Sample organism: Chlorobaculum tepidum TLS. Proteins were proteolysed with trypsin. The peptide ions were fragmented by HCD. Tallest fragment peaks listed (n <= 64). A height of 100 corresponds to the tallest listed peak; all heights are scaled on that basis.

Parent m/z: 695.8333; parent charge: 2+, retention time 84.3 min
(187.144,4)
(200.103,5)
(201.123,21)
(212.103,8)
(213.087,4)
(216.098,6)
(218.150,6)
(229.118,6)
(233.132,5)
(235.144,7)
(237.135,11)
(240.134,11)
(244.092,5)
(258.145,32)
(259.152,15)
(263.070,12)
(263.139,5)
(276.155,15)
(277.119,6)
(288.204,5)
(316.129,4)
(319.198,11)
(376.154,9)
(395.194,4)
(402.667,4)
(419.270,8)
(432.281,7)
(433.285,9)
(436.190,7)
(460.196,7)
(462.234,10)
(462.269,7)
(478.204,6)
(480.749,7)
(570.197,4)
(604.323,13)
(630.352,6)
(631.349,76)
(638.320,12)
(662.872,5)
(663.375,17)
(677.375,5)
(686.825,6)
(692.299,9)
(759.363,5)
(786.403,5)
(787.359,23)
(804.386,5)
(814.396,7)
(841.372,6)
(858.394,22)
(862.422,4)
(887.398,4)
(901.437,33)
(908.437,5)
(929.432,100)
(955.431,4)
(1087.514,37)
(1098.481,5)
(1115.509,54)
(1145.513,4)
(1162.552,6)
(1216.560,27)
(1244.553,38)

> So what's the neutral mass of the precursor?
1389.652 Da, i.e. (m/z − 1.00728) × 2.

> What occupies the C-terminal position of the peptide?
Lysine, symbol K.

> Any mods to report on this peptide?
No modifications to list.

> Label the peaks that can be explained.
a2 at 201.12, b2 at 229.12, y2-H2O at 258.15, y2 at 276.16, WE internal at 316.13, y3 at 462.23, y8^2 at 480.75, y11^2 at 638.32, precursor-H2O^2 at 686.83, a7 at 759.36, b7 at 787.36, y7 at 804.39, b8-NH3 at 841.37, b8 at 858.39, a9 at 901.44, b9 at 929.43, a10 at 1087.51, b10-NH3 at 1098.48, b10 at 1115.51, y10-NH3 at 1145.51, y10 at 1162.55, a11 at 1216.56, b11 at 1244.55

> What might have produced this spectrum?
DLSDRAEAAWEK [near certain, 99%]

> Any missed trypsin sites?
The sequence shows 1: after R5.